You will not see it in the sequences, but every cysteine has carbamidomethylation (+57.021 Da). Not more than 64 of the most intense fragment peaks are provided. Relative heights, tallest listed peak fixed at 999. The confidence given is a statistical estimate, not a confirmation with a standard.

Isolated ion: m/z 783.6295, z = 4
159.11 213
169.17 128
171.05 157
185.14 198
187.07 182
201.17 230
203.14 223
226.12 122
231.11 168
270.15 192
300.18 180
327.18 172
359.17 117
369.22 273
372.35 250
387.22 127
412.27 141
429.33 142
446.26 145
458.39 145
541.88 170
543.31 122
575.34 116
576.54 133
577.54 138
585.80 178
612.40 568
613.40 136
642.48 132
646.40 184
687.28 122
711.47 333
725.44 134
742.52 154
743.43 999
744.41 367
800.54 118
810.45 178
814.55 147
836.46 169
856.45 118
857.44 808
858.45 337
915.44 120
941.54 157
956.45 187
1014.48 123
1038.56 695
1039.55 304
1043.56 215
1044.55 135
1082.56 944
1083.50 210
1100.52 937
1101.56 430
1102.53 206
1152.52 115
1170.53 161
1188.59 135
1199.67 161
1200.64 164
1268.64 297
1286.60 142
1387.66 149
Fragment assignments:
| m/z | ion |
|---|---|
| 185.14 | y1 +R[Label:13C(6)15N(4)] |
| 446.26 | y3 +NF |
| 575.34 | y4 +E |
| 646.40 | y5 +A |
| 743.43 | y6 +P |
| 372.35 | y6^2 |
| 857.44 | y7 +N |
| 956.45 | y8 +V |
| 1043.56 | y9 +S |
| 1100.52 | y10 +G |
| 1199.67 | y11 +V |
| 1286.60 | y12 +S |
| 1152.52 | y23^2 |
| 231.11 | b2 +TE |
| 359.17 | b3 +Q |
| 915.44 | b9 |
| 458.39 | b9^2 |
| 1014.48 | b10 +V |
| 1188.59 | b12 +SS |
| 725.44 | y6-18 |
| 1082.56 | y10-18 |
| 1268.64 | y12-18 |
| 810.45 | b8-18 |
| 1170.53 | b12-18 |
| 742.52 | b15-18^2 |
| 814.55 | b17-18^2 |
| 203.14 | a2 |
| 429.33 | y7^2 or y3-17 |
| 1387.66 | y13 or y28^2 |
| 744.41 | y6 13C |
| 858.45 | y7 13C |
| 1044.55 | y9 13C |
Top hit: TEQGGAHFSVSSLAEGSVTSVGSVNPAENFR[Label:13C(6)15N(4)]
Confidence in the match: firm
Lower-ranked matches: none
Modified residues: a heavy SILAC label on R31 | Precursor error: +1.8 ppm | Species: Homo sapiens

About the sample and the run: The material is from Homo sapiens. These spectra were measured on Orbitrap Fusion. Low-resolution MS/MS; allow 0.5 m/z on fragment masses.